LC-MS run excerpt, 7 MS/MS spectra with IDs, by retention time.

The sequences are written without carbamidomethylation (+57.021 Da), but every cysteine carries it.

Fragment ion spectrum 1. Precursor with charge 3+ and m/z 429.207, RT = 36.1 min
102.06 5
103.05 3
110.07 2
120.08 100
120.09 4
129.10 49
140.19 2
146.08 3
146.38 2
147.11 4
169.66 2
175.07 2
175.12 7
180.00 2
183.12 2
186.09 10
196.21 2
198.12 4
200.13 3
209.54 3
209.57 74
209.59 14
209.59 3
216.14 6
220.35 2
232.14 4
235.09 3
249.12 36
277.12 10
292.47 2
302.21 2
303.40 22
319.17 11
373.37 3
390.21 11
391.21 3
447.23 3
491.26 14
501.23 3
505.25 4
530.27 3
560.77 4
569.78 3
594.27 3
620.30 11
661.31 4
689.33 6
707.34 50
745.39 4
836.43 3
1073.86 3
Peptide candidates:
* FESSKSETASGR - 99%
Mods: none | Chemical formula: C52H84N16O22 | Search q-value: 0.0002 | From protein: Heat shock protein 75 kDa, mitochondrial (Trap1, A1Z6L9) | Precursor neutral mass: 1284.599 Da | Stretches of unproven order: S3-K5
Peak identities: 175.12 (y1) | 232.14 (y2) | 319.17 (y3) | 390.21 (y4) | 491.26 (y5) | 620.30 (y6) | 707.34 (y7) | 505.25 (y10++) | 569.78 (y11++) | 277.12 (b2) | 689.33 (y7-H2O) | 560.77 (y11-H2O++) | 249.12 (a2) | 175.07 (internal SS) | 198.12 (internal SK-H2O) | 216.14 (internal SK) | 102.06 (imm(E)) | 120.08 (imm(F))

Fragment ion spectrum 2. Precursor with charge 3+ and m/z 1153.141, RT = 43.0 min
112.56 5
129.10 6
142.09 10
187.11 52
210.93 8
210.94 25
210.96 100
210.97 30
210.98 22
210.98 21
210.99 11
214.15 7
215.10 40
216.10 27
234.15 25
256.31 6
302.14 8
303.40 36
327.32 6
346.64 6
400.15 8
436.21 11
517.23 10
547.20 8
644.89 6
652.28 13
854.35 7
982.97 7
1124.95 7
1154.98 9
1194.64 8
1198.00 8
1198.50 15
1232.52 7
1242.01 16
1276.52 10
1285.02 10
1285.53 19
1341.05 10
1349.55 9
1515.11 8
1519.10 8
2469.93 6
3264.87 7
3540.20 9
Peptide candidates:
* DVSQSDEQSSSTNTTTTTDHTNHESDTDSDSK - 90%
Mods: none | Chemical formula: C131H205N41O69 | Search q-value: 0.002 | From protein: 2-oxoglutarate dehydrogenase, mitochondrial (Ogdh1, A8JNU6) | Precursor neutral mass: 3456.401 Da | Stretches of unproven order: D1-V2, Q4-S5, D6-Q8, S11-E24, S25-D26, T27-D28, S29-D30, S31-K32
Peak identities: 234.15 (y2) | 436.21 (y4) | 652.28 (y6) | 854.35 (y8) | 1198.00 (y22++) | 1285.02 (y24++) | 215.10 (b2) | 302.14 (b3) | 517.23 (b5) | 129.10 (y1-H2O) | 1276.52 (y24-NH3++) | 187.11 (a2) | 1198.50 (y22++ 13C) | 1285.53 (y24++ 13C)

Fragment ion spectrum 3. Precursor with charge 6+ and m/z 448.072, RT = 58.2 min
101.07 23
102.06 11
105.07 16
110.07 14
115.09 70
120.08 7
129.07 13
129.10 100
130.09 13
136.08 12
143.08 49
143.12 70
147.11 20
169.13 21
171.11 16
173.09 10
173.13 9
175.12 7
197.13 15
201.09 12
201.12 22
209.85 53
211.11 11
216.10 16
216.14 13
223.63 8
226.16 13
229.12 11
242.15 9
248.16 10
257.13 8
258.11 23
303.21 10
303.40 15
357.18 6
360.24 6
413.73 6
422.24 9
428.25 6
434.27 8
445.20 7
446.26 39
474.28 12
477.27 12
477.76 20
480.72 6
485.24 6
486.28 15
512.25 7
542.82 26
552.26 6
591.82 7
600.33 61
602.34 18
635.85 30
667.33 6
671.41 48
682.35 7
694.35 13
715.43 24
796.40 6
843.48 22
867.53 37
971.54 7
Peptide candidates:
* AGISQQAHEHAAAAEESKPVPKPTTK - 90%
Mods: none | Chemical formula: C115H187N35O39 | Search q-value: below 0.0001 | From protein: D.melanogaster coding region cloned by GAL4 enhancer trap line (Chchd3, Q24269) | Precursor neutral mass: 2682.388 Da | Stretches of unproven order: A1-G2, S4-K18, P19-V20, P21-K22, P23-T24
Peak identities: 147.11 (y1) | 248.16 (y2) | 446.26 (y4) | 223.63 (y4++) | 671.41 (y6) | 867.53 (y8) | 434.27 (y8++) | 129.07 (b2) | 242.15 (b3) | 129.10 (y1-H2O) | 130.09 (y1-NH3) | 428.25 (y4-H2O) | 101.07 (a2) | 102.06 (imm(E)) | 110.07 (imm(H))
Probable co-eluting peptide: AADLQQLQNGRK (3+), giving 143.08 (b2) | 258.11 (b3) | 303.21 (y2) | 360.24 (y3) | 474.28 (y4) | 602.34 (y5) | 715.43 (y6) | 843.48 (y7) | 971.54 (y8)

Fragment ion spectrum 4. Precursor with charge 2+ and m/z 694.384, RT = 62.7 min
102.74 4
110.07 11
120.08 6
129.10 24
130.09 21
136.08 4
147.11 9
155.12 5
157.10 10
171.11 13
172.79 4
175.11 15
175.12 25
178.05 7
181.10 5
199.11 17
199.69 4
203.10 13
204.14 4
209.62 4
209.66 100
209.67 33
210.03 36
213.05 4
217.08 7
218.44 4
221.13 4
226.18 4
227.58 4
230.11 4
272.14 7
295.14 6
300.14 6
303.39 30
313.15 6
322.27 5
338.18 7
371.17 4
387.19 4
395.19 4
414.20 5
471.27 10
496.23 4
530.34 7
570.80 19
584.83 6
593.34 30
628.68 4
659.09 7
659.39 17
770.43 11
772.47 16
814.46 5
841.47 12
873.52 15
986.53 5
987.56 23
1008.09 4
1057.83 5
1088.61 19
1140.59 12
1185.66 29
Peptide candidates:
* TTPTNTLELNKR - 99%
Mods: none | Chemical formula: C58H102N18O21 | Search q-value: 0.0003 | From protein: LD44914p (Dmel\CG1635, Q95TK5) | Precursor neutral mass: 1386.753 Da | Stretches of unproven order: L9-K11
Peak identities: 175.12 (y1) | 530.34 (y4) | 659.39 (y5) | 772.47 (y6) | 873.52 (y7) | 987.56 (y8) | 1088.61 (y9) | 1185.66 (y10) | 593.34 (y10++) | 203.10 (b2) | 584.83 (y10-NH3++) | 175.11 (a2) | 295.14 (internal PTN-H2O) | 313.15 (internal PTN) | 414.20 (internal TPTN)

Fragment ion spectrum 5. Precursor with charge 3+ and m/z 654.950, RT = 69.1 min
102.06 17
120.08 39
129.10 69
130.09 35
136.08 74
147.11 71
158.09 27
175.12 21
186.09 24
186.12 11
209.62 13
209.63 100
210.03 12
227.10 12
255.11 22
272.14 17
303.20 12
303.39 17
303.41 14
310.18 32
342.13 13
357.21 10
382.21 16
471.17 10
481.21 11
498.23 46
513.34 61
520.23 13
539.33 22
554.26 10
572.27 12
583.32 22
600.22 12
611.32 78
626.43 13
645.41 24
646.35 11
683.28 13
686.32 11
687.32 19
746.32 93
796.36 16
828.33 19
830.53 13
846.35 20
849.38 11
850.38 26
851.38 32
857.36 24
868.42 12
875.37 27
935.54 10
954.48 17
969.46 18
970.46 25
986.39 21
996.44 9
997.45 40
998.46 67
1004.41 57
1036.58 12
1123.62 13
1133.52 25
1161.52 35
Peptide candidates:
* QATVGDCNIEEPEDEEK - 90%
Mods: only the fixed ones | Chemical formula: C78H123N21O36S | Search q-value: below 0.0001 | From protein: Acyl-CoA binding protein 6, isoform A (Acbp6, Q9VS21) | Precursor neutral mass: 1961.828 Da | Stretches of unproven order: Q1-D6, C7-N8, P12-E13, D14-E16
Peak identities: 147.11 (y1) | 520.23 (y4) | 746.32 (y6) | 875.37 (y7) | 1004.41 (y8) | 572.27 (b6) | 846.35 (b8) | 129.10 (y1-H2O) | 130.09 (y1-NH3) | 857.36 (y7-H2O) | 986.39 (y8-H2O) | 382.21 (b4-H2O) | 554.26 (b6-H2O) | 828.33 (b8-H2O) | 342.13 (internal PED) | 471.17 (internal EPED) | 600.22 (internal PEDEE) | 102.06 (imm(E))

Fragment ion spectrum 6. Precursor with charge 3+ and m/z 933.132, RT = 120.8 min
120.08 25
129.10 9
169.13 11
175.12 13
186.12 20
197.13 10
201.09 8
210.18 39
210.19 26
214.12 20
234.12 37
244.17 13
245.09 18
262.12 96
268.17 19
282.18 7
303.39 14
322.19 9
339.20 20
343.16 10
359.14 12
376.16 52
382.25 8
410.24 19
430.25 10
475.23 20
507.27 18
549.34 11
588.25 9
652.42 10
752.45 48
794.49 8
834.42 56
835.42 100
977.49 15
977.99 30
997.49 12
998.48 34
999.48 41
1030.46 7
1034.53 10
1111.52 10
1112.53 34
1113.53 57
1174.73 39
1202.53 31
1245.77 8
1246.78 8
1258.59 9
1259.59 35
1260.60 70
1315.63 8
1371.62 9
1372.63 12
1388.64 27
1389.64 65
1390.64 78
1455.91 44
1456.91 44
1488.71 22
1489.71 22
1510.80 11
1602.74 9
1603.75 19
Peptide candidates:
* AESNTDLLPCLTMNDVRDPPKWPK - 90%
Mods: only the fixed ones | Chemical formula: C121H193N33O39S2 | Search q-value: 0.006 | From protein: Presequence protease, mitochondrial (CG3107, Q9V9E3) | Precursor neutral mass: 2796.374 Da | Stretches of unproven order: A1-E2, S3-L8, P9-T12, M13-D18, P19-K21, P23-K24
Peak identities: 244.17 (y2) | 430.25 (y3) | 752.45 (y6) | 977.49 (y16++) | 201.09 (b2) | 1315.63 (b12) | 129.10 (y1-H2O) | 1111.52 (b20-H2O++) | 977.99 (y16++ 13C)
Probable co-eluting peptide: AAPVAPIAPVALAAPAPIVR (2+), giving 175.12 (y1) | 339.20 (b4) | 410.24 (b5) | 652.42 (y6) | 794.49 (y8) | 1174.73 (y12) | 1245.77 (y13) | 1455.91 (y15)

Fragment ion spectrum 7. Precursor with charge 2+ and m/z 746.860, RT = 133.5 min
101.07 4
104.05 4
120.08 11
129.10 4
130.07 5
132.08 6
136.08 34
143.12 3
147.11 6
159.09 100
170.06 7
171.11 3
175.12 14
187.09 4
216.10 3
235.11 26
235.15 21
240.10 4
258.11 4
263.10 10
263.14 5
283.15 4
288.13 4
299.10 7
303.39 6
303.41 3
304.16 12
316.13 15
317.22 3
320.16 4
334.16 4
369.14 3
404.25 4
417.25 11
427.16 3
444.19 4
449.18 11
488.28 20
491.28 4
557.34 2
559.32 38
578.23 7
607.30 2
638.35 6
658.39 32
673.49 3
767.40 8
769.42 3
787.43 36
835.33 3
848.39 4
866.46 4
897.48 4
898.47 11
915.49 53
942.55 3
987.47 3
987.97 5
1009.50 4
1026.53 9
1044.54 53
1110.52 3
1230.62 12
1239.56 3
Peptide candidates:
* DFWEQEVAAIER - 99%
Mods: none | Chemical formula: C67H97N17O22 | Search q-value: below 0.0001 | From protein: Phosphoenolpyruvate carboxykinase [GTP] (Pepck2, Q7JXB5) | Precursor neutral mass: 1491.705 Da | Stretches of unproven order: D1-F2
Peak identities: 175.12 (y1) | 304.16 (y2) | 417.25 (y3) | 488.28 (y4) | 559.32 (y5) | 658.39 (y6) | 787.43 (y7) | 915.49 (y8) | 1044.54 (y9) | 1230.62 (y10) | 263.10 (b2) | 449.18 (b3) | 578.23 (b4) | 835.33 (b6) | 769.42 (y7-H2O) | 897.48 (y8-H2O) | 898.47 (y8-NH3) | 1026.53 (y9-H2O) | 607.30 (y10-NH3++) | 235.11 (a2) | 143.12 (internal VA-CO) | 171.11 (internal VA) | 240.10 (internal EQ-H2O) | 258.11 (internal EQ) | 288.13 (internal WE-CO) | 316.13 (internal WE) | 334.16 (internal FW) | 444.19 (internal WEQ) | 101.07 (imm(Q)) | 120.08 (imm(F)) | 159.09 (imm(W))

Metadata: Species: Drosophila melanogaster. The enzyme used for digestion was trypsin. Fragmentation = HCD.